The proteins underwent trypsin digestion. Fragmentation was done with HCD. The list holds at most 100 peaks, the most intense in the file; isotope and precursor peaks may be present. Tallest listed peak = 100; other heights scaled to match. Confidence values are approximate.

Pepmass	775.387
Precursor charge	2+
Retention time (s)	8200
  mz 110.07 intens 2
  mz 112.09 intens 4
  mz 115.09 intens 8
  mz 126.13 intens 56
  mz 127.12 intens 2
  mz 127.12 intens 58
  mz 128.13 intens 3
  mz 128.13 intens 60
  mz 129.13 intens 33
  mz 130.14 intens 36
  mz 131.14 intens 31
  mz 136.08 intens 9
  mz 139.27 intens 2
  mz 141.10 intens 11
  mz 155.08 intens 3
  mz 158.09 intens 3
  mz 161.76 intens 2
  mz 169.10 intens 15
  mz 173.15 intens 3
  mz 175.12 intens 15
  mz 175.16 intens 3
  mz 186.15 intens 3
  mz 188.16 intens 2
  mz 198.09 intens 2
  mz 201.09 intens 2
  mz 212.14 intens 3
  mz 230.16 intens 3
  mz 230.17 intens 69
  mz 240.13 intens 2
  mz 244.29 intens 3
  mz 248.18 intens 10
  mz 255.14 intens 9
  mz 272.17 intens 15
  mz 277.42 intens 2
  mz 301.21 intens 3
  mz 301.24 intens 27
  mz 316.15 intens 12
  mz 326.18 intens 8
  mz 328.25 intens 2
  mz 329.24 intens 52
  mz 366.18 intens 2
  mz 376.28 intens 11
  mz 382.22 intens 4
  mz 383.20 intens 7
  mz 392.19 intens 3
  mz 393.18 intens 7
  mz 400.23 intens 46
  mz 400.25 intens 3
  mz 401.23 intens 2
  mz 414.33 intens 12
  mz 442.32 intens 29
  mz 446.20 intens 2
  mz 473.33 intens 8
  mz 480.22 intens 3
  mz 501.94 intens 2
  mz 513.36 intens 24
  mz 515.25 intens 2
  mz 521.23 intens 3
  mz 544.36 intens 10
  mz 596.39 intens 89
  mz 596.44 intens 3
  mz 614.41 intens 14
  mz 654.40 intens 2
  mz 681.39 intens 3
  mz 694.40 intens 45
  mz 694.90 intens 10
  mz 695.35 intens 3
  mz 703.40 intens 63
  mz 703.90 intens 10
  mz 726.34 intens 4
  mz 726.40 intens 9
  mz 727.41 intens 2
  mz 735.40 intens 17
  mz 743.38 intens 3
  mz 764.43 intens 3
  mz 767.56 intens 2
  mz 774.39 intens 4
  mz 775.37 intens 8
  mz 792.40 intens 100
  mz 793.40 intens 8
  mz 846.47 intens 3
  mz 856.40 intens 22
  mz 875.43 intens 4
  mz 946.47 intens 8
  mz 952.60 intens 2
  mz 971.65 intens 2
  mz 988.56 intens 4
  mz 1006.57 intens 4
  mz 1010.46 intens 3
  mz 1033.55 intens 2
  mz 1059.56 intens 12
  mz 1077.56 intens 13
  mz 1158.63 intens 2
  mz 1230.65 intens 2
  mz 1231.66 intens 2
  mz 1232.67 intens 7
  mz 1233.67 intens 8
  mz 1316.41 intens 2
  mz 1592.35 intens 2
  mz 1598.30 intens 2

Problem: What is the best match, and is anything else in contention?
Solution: (tmt)-VIAT(ph)PPM(ox)DQPR
Posterior probability: 99%

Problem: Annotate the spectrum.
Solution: 792.40 y7-CH4SO | 596.39 b4-H3PO4 | 230.17 cleaved tag | 128.13 reporter ion | 127.12 reporter ion | 126.13 reporter ion | 329.24 b1 | 400.23 y3 | 130.14 reporter ion | 129.13 reporter ion | 131.14 reporter ion | 442.32 b2 | 301.24 a1 | 513.36 b3 | 856.40 y7 | 272.17 y2 | 175.12 y1 | 414.33 a2 | 255.14 y2-NH3 | 726.40 parent-H3PO4 2+ | 793.40 y7-CH4SO isotope | 383.20 y3-NH3 | 382.22 y3-H2O | 112.09 immonium R-NH3 | 128.13 reporter ion | 158.09 y1-NH3 | 743.38 parent-CH4SO 2+ | 695.35 y6-CH4SO | 1010.46 y9-H3PO4 | 515.25 y4 | 127.12 reporter ion | 401.23 y3 isotope

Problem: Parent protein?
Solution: PAS domain-containing protein (CHLRE_10g429750v5, A0A2K3D9S2), residues 1473 to 1483.